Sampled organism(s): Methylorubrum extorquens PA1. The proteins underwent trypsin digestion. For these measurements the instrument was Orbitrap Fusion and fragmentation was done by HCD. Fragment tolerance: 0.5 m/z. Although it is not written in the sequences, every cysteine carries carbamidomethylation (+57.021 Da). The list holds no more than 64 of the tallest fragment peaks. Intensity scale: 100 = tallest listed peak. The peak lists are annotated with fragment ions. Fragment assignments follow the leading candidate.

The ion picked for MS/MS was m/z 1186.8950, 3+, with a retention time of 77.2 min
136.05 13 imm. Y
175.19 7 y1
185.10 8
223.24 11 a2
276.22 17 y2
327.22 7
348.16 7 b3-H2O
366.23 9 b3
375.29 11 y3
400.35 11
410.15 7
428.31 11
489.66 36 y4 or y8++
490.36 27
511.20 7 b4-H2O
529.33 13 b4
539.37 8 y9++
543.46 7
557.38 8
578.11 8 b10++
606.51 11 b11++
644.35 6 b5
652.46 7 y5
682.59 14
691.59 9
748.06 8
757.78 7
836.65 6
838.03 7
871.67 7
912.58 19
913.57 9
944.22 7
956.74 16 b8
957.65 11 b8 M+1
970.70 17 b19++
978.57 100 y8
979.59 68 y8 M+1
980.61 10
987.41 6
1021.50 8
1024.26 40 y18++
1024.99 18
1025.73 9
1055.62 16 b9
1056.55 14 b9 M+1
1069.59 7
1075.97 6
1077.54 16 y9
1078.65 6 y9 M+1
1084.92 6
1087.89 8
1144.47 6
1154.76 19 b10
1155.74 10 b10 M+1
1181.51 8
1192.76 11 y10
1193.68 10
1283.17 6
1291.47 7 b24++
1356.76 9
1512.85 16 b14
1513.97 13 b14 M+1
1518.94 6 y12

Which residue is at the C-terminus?
Arginine (R)

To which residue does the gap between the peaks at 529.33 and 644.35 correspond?
The two peaks differ by 115.02; this matches aspartate (D), residue mass 115.03.

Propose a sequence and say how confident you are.
SYDYDGRVVVGSTLPSSGVTYYDVPNDYNVTR
Confidence: very high

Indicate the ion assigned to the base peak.
m/z 978.57 corresponds to y8, i.e. the last 8 residues (PNDYNVTR), charge 1+.

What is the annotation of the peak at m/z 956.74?
That peak, m/z 956.74, is b8: the first 8 residues (SYDYDGRV), charge 1+.

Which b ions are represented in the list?
b3, b4, b5, b8, b9, b10, b11, b14, b19 and b24.

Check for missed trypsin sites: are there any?
1 (after R7).